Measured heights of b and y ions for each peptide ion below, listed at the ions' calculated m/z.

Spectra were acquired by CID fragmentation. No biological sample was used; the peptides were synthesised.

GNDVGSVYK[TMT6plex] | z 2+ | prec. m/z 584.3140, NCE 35
287.099 7 b3
376.276 26 y1
386.167 10 b4
441.268 4 y6 2+
443.188 3 b5
498.782 3 y7 2+
530.221 6 b6
539.339 100 y2
555.803 2 y8 2+
629.289 25 b7
638.407 15 y3
725.440 10 y4
782.461 38 y5
792.352 8 b8
881.529 3 y6

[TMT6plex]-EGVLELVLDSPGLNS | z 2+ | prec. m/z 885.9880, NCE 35
487.251 33 y5
515.303 3 b3
574.283 28 y6
628.387 6 b4
689.310 15 y7
757.429 12 b5
802.394 51 y8
870.513 19 b6
901.463 8 y9
969.582 100 b7
1014.547 6 y10
1082.666 53 b8
1143.589 3 y11
1197.693 61 b9
1256.673 2 y12
1284.725 72 b10
1412.763 1 y14
1438.799 3 b12
1551.883 6 b13

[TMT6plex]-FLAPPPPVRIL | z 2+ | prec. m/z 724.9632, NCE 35
377.239 18 b1
490.323 41 b2
561.360 74 b3
597.408 2 y5
602.874 23 b9 2+
658.413 11 b4
659.416 35 b10 2+
694.461 5 y6
791.514 9 y7
888.567 100 y8
959.604 38 y9
1048.639 1 b8
1072.688 9 y10

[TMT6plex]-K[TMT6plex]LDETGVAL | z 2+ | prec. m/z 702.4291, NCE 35
551.829 55 b6 2+
587.428 41 b1
601.363 83 b7 2+
636.882 100 b8 2+
815.539 16 b3
817.430 2 y8
944.582 5 b4
1045.629 5 b5
1102.651 6 b6
1201.719 5 b7

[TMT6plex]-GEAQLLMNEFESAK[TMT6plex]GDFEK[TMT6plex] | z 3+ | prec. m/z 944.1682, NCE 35
287.192 1 b1
376.276 20 y1
416.234 12 b2
487.271 8 b3
505.318 6 y2
591.350 9 y6 2+
615.330 29 b4
626.869 8 y7 2+
652.387 58 y3
670.385 29 y8 2+
728.414 31 b5
734.906 4 y9 2+
767.414 5 y4
808.440 24 y10 2+
824.435 28 y5
841.498 33 b6
872.962 7 y11 2+
929.983 6 y12 2+
972.539 14 b7
995.503 24 y13 2+
1004.035 32 b14 2+
1032.545 10 b15 2+
1052.045 20 y14 2+
1086.582 9 b8
1090.059 100 b16 2+
1108.587 16 y15 2+
1163.593 10 b17 2+
1172.617 8 y16 2+
1181.693 10 y6
1208.135 10 y17 2+
1215.624 13 b9
1228.114 29 b18 2+
1252.730 5 y7
1339.762 18 y8
1362.693 4 b10
1468.805 4 y9
1491.735 10 b11
1578.767 2 b12
1615.873 3 y10
1649.804 2 b13
1858.959 2 y12
1989.999 1 y13

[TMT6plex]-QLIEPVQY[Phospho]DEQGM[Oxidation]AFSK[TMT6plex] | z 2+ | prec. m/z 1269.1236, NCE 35
358.229 9 b1
376.276 4 y1
463.308 12 y2
471.313 30 b2
584.397 47 b3
610.376 12 y3
681.413 18 y4
713.440 100 b4
810.492 4 b5
814.847 2 y11 2+
828.449 5 y5
864.381 1 y12 2+
885.470 11 y6
909.561 22 b6
912.907 4 y13 2+
977.429 2 y14 2+
1013.529 10 y7
1037.619 14 b7
1142.571 42 y8
1257.598 2 y9
1280.649 6 b8
1395.676 38 b9
1500.628 9 y10
1524.719 14 b10
1628.687 1 y11
1652.777 13 b11
1709.798 5 b12
1727.755 5 y12
1824.808 52 y13
1856.834 6 b13
1927.871 4 b14
1953.850 5 y14

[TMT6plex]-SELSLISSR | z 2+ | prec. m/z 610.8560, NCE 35
175.119 8 y1
231.637 2 y4 2+
262.151 5 y2
288.179 1 y5 2+
317.202 17 b1
331.695 2 y6 2+
349.183 12 y3
446.245 69 b2
462.267 13 y4
559.329 31 b3
575.351 16 y5
646.361 39 b4
662.383 29 y6
759.445 100 b5
775.467 73 y7
872.529 91 b6
904.510 27 y8
959.561 27 b7
1046.593 18 b8

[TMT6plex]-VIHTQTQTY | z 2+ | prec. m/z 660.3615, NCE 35
283.129 3 y2
329.239 8 b1
340.718 5 b4 2+
404.748 21 b5 2+
411.187 3 y3
442.323 18 b2
455.271 19 b6 2+
496.246 6 y8 2+
512.235 6 y4
519.301 100 b7 2+
569.825 50 b8 2+
579.382 32 b3
640.294 3 y5
680.429 15 b4
741.341 5 y6
808.488 39 b5
878.400 6 y7
909.536 19 b6
991.484 3 y8
1037.594 5 b7

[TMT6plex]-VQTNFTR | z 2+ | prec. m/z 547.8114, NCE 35
175.119 30 y1
276.167 7 y2
319.666 3 y5 2+
329.239 54 b1
423.235 18 y3
457.297 44 b2
537.278 12 y4
558.345 14 b3
638.326 33 y5
672.388 82 b4
766.384 100 y6
819.456 80 b5
920.504 79 b6

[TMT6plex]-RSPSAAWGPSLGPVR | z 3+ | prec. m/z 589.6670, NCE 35
175.119 5 y1
193.639 2 b1 2+
214.634 1 y4 2+
237.155 2 b2 2+
329.198 5 b4 2+
363.219 18 y7 2+
364.716 12 b5 2+
371.240 8 y3
386.271 13 b1
391.730 8 y8 2+
400.235 27 b6 2+
428.262 37 y4
473.303 2 b2
484.769 4 y9 2+
493.274 44 b7 2+
520.288 1 y10 2+
521.785 68 b8 2+
541.346 22 y5
570.356 9 b3
599.322 5 y12 2+
613.828 15 b10 2+
628.378 21 y6
647.849 6 y13 2+
657.388 5 b4
670.370 19 b11 2+
691.365 3 y14 2+
698.880 49 b12 2+
725.430 61 y7
728.425 11 b5
747.407 6 b13 2+
782.452 100 y8
796.941 34 b14 2+
799.462 32 b6
968.531 17 y9
985.542 11 b7
1039.568 4 y10
1042.563 12 b8
1110.605 2 y11
1294.690 3 y13

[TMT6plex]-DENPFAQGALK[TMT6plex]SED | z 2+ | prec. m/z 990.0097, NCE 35
345.197 26 b1
474.240 31 b2
474.764 4 y7 2+
574.311 2 y9 2+
588.283 68 b3
685.335 13 b4
696.372 1 y11 2+
707.377 30 y4
815.454 100 b11 2+
817.915 1 y13 2+
820.461 26 y5
832.404 42 b5
858.970 35 b12 2+
891.498 16 y6
903.441 45 b6
923.491 99 b13 2+
948.520 69 y7
1031.500 40 b7
1076.578 22 y8
1088.521 15 b8
1147.616 40 y9
1159.558 25 b9
1272.642 18 b10
1294.684 10 y10
1391.737 72 y11
1505.780 22 y12
1634.822 13 y13

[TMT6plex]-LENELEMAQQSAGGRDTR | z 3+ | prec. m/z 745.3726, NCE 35
276.167 13 y2
715.382 10 b4
922.462 5 b15 2+
957.509 5 b6
979.976 100 b16 2+
1030.499 5 b17 2+

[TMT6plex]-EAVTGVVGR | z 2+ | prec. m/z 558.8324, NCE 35
175.119 12 y1
232.140 4 y2
331.209 25 y3
359.213 42 b1
379.730 1 y8 2+
430.277 42 y4
487.299 18 y5
529.318 40 b3
588.346 40 y6
630.366 17 b4
687.387 97 b5
758.452 100 y8
786.456 98 b6
885.524 49 b7
942.546 31 b8